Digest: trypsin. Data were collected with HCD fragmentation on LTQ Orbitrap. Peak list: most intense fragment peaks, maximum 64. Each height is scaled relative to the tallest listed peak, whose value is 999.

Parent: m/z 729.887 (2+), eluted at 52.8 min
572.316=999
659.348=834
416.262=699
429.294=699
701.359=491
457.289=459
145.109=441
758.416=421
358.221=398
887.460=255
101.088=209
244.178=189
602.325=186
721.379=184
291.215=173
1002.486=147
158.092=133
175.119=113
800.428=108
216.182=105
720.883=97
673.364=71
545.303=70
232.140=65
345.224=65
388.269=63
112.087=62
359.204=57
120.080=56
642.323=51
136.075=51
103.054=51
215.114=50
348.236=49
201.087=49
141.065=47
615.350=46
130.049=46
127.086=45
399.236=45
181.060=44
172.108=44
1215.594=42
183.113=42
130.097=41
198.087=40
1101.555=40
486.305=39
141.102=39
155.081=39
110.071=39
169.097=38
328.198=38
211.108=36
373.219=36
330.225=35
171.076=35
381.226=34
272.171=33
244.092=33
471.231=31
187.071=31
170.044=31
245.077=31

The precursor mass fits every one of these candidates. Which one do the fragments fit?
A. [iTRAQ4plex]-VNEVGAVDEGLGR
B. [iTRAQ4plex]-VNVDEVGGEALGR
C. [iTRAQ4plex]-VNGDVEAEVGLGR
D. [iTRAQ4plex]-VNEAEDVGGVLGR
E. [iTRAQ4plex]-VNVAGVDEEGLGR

B: [iTRAQ4plex]-VNVDEVGGEALGR.

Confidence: confident
Labelled peaks: imm. R-NH3 at 112.087, whole tag at 145.109, y1-NH3 at 158.092, y1 at 175.119, internal-GE at 187.071, internal-EA at 201.087, y2-NH3 at 215.114, a1 at 216.182, y2 at 232.140, internal-GGE at 244.092, b1 at 244.178, internal-DE at 245.077, y3-NH3 at 328.198, a2 at 330.225, y3 at 345.224, b2 at 358.221, y4-NH3 at 399.236, y4 at 416.262, a3 at 429.294, b3 at 457.289, y5 at 545.303, b4 at 572.316, y6 at 602.325, y7-NH3 at 642.323, y7 at 659.348, a5 at 673.364, b5 at 701.359, precursor-H2O^2 at 720.883, precursor-NH3^2 at 721.379, y8 at 758.416, b6 at 800.428, y9 at 887.460, y10 at 1002.486, y11 at 1101.555, y12 at 1215.594